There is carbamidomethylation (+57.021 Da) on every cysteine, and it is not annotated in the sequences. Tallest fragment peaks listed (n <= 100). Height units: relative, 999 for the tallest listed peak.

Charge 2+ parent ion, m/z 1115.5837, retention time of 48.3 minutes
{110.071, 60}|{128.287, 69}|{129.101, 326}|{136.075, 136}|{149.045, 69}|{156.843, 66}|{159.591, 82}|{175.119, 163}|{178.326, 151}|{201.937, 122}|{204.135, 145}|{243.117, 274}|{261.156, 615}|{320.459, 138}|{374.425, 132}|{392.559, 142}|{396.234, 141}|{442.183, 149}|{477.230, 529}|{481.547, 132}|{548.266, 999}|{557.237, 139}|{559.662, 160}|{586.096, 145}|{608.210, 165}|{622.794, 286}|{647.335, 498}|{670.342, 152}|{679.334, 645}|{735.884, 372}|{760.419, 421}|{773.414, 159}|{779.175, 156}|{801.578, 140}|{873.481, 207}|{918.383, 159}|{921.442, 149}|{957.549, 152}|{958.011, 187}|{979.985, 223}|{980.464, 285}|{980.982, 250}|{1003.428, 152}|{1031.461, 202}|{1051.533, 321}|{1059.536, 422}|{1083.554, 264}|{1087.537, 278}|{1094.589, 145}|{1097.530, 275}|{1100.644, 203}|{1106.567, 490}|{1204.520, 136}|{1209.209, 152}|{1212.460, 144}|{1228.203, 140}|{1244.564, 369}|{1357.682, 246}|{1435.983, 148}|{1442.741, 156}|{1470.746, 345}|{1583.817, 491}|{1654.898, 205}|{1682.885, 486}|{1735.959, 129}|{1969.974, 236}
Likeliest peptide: SLDREETAEVNLLLVATDGGK
Reliability: 99%
PTMs: none; Monoisotopic mass: 2229.1489 Da; Intensity explained: 53%; Precursor neutral mass: 2229.153 Da
Matched peaks:
129.10 → y1-H2O
204.14 → y2
261.16 → y3
477.23 → y5
548.27 → y6
622.79 → b11^2+
647.34 → y7
679.33 → b12^2+
735.88 → b13^2+
760.42 → y8
958.01 → y18^2+
1031.46 → b9
1100.64 → y11
1106.57 → parent-H2O^2+
1244.56 → b11
1357.68 → b12
1442.74 → a13
1470.75 → b13
1583.82 → b14
1654.90 → a15
1682.89 → b15
1969.97 → b18

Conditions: Sample details: run type: standard. The experiment used HCD for fragmentation. Origin: chemical peptide synthesis.